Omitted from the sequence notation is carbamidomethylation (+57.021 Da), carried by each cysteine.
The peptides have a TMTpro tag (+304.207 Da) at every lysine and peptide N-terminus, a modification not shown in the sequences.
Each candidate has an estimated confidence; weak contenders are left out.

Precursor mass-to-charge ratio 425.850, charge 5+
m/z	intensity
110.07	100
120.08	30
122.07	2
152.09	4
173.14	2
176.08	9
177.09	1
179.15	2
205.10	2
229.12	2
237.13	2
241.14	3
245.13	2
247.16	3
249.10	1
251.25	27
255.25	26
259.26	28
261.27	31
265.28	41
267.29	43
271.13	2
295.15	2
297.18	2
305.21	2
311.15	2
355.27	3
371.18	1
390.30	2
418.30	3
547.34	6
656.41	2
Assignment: IEHSQHLFQIHK (60%); alternatively none of these (40%)
Observed mass: 2124.214 Da
Explained peaks: Imm-H (110.07) | Imm-F (120.08) | tag ion (305.21) | a1 (390.30) | b1 (418.30) | b2 (547.34) | a3 (656.41)

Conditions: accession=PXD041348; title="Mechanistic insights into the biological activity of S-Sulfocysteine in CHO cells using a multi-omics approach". Origin (species): Cricetulus griseus. The sample: run type: fraction series; strain: CHO-K1 GS; material: cells; extract: tryptic peptides, high pH reversed-phase fraction; fraction: fraction 4. Protease used: trypsin. Which instrument? timsTOF Pro.